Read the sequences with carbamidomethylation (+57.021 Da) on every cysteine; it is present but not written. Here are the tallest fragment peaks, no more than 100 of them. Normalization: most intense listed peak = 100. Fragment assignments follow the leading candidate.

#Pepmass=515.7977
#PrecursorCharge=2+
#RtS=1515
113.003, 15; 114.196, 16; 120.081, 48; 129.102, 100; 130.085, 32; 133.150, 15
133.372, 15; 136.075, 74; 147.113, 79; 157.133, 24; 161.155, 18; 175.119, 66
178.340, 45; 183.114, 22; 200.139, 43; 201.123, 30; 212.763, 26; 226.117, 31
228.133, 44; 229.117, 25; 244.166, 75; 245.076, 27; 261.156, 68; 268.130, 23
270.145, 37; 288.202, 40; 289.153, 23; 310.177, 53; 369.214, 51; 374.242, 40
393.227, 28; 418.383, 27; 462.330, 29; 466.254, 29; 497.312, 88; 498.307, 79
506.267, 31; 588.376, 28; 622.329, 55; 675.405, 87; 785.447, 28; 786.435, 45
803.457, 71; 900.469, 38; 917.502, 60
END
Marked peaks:
y1+ +K: 147.11
y2+ +N: 261.16
y3+ +L: 374.24
y4++ +L: 244.17
y5+ +T: 588.38
y6+ +S: 675.41
y7+ +Q: 803.46
y8+ +N: 917.50
b2+ +IN: 228.13
y1-H2O+: 129.10
y1-NH3+: 130.09
y7-H2O+: 785.45
y7-NH3+: 786.44
y7-H2O++: 393.23
y8-NH3+: 900.47
a2+: 200.14
Top candidate: INQSTLLNK (firm, 99%)
Error: -1.0 ppm
Explained intensity: 45%
Bond coverage: 8 of 8
Species: Arabidopsis thaliana

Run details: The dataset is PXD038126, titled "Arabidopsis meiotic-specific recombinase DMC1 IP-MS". The biological material was derived from Arabidopsis thaliana. Sample details: treatment: anti-FLAG immunoprecipitation. Enzymatic digestion was performed using trypsin. Data were collected with HCD fragmentation on Orbitrap Fusion Lumos.